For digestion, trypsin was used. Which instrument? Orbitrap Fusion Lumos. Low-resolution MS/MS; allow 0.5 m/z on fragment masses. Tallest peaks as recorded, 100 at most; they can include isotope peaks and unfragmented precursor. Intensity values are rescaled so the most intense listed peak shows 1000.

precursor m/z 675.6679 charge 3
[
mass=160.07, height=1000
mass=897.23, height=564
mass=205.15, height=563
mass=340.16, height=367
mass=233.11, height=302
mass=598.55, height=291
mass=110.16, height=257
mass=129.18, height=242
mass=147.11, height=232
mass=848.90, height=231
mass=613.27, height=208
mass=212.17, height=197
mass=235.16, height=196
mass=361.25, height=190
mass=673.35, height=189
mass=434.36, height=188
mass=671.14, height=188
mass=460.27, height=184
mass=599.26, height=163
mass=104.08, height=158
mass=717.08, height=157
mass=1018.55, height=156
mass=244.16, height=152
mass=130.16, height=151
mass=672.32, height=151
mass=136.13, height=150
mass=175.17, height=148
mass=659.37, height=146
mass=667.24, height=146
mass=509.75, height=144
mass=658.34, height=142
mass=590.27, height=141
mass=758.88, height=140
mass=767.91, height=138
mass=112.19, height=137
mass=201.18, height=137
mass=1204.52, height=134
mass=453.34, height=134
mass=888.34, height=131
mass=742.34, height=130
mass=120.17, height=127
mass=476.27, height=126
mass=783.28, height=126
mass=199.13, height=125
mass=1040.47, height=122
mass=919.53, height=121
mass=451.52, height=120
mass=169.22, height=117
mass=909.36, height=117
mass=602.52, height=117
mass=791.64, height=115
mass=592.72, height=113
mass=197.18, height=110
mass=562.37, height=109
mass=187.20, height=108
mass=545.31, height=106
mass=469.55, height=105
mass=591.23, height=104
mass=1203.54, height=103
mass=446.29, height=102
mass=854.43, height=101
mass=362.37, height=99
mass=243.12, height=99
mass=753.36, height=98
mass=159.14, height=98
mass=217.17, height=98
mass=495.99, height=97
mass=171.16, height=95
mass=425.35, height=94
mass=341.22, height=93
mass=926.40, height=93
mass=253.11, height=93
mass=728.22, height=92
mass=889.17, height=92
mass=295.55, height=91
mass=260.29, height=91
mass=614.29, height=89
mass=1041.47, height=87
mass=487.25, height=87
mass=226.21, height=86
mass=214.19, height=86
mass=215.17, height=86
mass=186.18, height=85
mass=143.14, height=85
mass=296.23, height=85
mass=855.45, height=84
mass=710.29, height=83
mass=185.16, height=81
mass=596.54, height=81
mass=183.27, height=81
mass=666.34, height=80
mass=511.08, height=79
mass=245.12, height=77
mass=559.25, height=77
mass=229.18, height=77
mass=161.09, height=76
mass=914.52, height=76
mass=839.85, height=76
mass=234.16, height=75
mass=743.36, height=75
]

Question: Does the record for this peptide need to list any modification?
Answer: No reportable modification.

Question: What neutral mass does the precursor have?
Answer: Result 2023.982 Da; calc: (m/z − 1.00728) × 3.

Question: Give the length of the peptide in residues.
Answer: The peptide has 17 residues.

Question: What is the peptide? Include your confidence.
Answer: MTPNQLHYNALEHDTLK 0.99

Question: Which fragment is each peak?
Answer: imm. M at 104.08 | imm. H at 110.16 | imm. Y at 136.13 | y1 at 147.11 | a2 at 205.15 | b2 at 233.11 | y2 at 260.29 | y3 at 361.25 | y4 at 476.27 | y10(2+) at 602.52 | y5 at 613.27 | y5 13C at 614.29 | y11(2+) at 671.14 | y6 at 742.34 | y6 13C at 743.36 | y13(2+) at 791.64 | y15(2+) at 897.23 | y8 at 926.40 | y9 at 1040.47 | y9 13C at 1041.47 | y10 at 1203.54